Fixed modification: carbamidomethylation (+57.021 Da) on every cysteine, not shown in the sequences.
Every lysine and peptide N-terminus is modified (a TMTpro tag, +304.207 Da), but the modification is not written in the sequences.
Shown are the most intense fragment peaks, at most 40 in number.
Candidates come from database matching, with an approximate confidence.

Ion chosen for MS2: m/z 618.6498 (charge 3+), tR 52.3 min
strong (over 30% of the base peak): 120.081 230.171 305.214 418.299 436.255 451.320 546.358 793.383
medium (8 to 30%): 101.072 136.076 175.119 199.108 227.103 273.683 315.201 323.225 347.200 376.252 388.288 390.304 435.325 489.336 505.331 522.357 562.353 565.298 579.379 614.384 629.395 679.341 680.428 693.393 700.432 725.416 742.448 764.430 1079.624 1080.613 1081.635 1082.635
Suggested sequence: MENNFGDQYK [0.99]
PTMs: only the fixed ones | Share of listed intensity explained: 43% | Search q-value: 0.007 | Neutral mass: 1852.928 Da
Marked peaks:
y(1): 451.32
y(2): 614.38
y(3): 742.45
b(1): 436.26
b(2): 565.30
b(3): 679.34
b(4): 793.38
y(3)-NH3: 725.42
imm. Q: 101.07
imm. F: 120.08
imm. Y: 136.08
whole tag: 305.21

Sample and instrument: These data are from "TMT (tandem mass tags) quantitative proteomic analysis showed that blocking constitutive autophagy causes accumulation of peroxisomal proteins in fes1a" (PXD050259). Biological source: Arabidopsis thaliana. The sample: material: seedlings; medium: MS solid medium. Digestion enzyme: trypsin. MS/MS on Q Exactive HF, fragmentation by HCD.